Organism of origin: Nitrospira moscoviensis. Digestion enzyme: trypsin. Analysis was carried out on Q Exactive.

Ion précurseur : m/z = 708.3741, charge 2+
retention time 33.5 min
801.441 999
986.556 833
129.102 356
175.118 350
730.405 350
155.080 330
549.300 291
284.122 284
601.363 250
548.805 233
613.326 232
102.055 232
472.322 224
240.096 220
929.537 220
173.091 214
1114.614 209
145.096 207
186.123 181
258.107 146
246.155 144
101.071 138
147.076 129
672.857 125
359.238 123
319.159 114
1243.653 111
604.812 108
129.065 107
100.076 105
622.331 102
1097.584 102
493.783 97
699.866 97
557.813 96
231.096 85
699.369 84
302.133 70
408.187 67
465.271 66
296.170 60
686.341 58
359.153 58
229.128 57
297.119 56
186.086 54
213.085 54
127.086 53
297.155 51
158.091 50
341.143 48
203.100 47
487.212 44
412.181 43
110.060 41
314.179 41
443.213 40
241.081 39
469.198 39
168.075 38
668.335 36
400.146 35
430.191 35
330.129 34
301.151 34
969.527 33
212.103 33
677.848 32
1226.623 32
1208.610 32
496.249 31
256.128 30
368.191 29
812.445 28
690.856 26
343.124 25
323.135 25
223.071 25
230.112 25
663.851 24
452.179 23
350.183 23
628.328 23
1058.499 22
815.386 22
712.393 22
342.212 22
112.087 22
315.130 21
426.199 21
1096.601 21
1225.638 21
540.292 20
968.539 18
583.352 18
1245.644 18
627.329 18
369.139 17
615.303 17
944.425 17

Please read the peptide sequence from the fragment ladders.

With a charge of 2+, the precursor at m/z 708.3741 amounts to 1414.734 Da as a neutral molecule.

The y ions, taken from the C-terminus, build up from water plus a proton (19.018):
y1 175.118: +156.100 = R
y2 246.155: +71.037 = A
y3 359.238: +113.083 = L/I
y4 472.322: +113.084 = L/I
y5 601.363: +129.041 = E
y6 730.405: +129.042 = E
y7 801.441: +71.036 = A
y8 929.537: +128.096 = K
y9 986.556: +57.019 = G
y10 1114.614: +128.058 = Q
y11 1243.653: +129.039 = E
MH+ - last y ion: 172.09 = a gap consistent with A + T

b-ion ladder, read starting at the N-terminus, from a single proton (1.007):
b2 173.091: +172.084 = a gap consistent with A + T
b3 302.133: +129.042 = E
b4 430.191: +128.058 = Q
b5 487.212: +57.021 = G
b6 615.303: +128.091 = K
b7 686.341: +71.038 = A
b8 815.386: +129.045 = E
b9 944.425: +129.039 = E

Together the steps give <gap 172.084>EQGKAEELLAR, with each open stretch written as its mass. Leu and Ile weigh the same, so both are written L.

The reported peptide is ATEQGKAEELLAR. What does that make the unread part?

AT accounts for the 172.084 gap (calc. 172.085).
Whole peptide: calculated 1414.742 Da, measured 1414.734.

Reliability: 99%
Peak identities:
801.44	y_7
986.56	y_9
175.12	y_1
730.41	y_6
155.08	b_2-H2O
549.30	y_10-NH3^2
284.12	b_3-H2O
601.36	y_5
548.81	y_10-H2O^2
613.33	y_11-H2O^2
102.06	Imm-E
472.32	y_4
240.10	internal EQ-H2O
929.54	y_8
173.09	b_2
1114.61	y_10
145.10	a_2
186.12	internal GK
258.11	internal EQ
246.16	y_2
101.07	Imm-Q
672.86	y_12^2
359.24	y_3
1243.65	y_11
622.33	y_11^2
1097.58	y_10-NH3
493.78	y_9^2
699.87	p-NH3^2
557.81	y_10^2
231.10	internal TE
699.37	p-H2O^2
302.13	b_3
465.27	y_8^2
686.34	b_7
359.15	internal TEQ
229.13	y_2-NH3
297.12	internal EQG-H2O
186.09	internal QG
213.09	internal TE-H2O
158.09	y_1-NH3
341.14	internal TEQ-H2O
203.10	internal TE-CO
487.21	b_5
412.18	b_4-H2O
314.18	internal QGK
443.21	internal AEEL
469.20	b_5-H2O
668.34	b_7-H2O
430.19	b_4
330.13	internal AEE
969.53	y_9-NH3
1226.62	y_11-NH3
230.11	internal EQ-CO
663.85	y_12-H2O^2
815.39	b_8
712.39	y_6-H2O
342.21	y_3-NH3
112.09	Imm-R-NH3
315.13	internal EQG
1096.60	y_10-H2O
1225.64	y_11-H2O
968.54	y_9-H2O
583.35	y_5-H2O
615.30	b_6
944.43	b_9